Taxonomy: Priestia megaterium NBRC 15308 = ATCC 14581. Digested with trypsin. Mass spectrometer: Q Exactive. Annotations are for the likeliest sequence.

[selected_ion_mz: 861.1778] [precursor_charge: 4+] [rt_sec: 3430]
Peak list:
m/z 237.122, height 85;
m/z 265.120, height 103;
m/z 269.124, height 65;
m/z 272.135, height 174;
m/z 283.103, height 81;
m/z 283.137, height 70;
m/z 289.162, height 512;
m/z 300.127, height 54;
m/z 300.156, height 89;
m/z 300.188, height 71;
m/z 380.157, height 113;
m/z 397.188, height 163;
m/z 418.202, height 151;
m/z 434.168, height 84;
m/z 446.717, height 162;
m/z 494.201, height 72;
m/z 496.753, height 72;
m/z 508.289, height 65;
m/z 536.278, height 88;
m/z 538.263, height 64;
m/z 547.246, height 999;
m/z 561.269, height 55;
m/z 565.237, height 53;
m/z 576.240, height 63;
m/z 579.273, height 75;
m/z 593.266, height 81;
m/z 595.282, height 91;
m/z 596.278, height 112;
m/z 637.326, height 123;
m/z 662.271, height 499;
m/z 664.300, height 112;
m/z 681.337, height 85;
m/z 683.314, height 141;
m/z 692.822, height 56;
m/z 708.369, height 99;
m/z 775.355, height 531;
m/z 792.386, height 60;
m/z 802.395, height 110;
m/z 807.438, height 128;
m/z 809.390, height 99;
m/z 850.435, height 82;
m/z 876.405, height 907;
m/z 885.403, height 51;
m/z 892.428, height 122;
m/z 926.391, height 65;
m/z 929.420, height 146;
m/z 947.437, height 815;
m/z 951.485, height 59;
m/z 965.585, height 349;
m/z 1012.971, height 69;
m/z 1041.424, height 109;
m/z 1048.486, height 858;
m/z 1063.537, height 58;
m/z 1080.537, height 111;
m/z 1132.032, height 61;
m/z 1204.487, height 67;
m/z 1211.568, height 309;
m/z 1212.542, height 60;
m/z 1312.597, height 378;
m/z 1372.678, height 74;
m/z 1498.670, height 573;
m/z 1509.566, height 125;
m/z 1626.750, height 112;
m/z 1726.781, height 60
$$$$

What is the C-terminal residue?
Residue: arginine (R).

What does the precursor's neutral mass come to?
3440.682 Da, where the mass equals 4 times (m/z − 1.00728).

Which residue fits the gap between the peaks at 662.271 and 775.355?
The gap is 113.084, which matches leucine or isoleucine (L/I), residue mass 113.084.

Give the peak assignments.
547.246 (y4), 876.405 (y7), 1048.486 (y9), 947.437 (y8), 1498.670 (y13), 775.355 (y6), 289.162 (y2), 662.271 (y5), 1312.597 (y11), 1211.568 (y10), 272.135 (y2-NH3), 418.202 (y3), 929.420 (y8-H2O), 892.428 (b9-H2O), 1626.750 (y14), 664.300 (b7-NH3), 1080.537 (b11), 802.395 (b16++), 265.120 (y4-H2O++), 809.390 (b8), 300.156 (internal GEL), 681.337 (b7), 850.435 (b17-NH3++), 1372.678 (y25-NH3++), 283.137 (b3), 269.124 (internal PNG), 1132.032 (y20++), 300.127 (internal NGQ), 565.237 (b6-NH3)

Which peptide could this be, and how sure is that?
APNGQNVQTVAVTHGELVKGETYTATLDEENR
Confidence: confident
Alternative assignments: nothing close

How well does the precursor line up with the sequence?
The calculated value is m/z 861.1775, and the resulting error is +0.4 ppm.

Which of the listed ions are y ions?
y2, y3, y4, y5, y6, y7, y8, y9, y10, y11, y13, y14 and y20.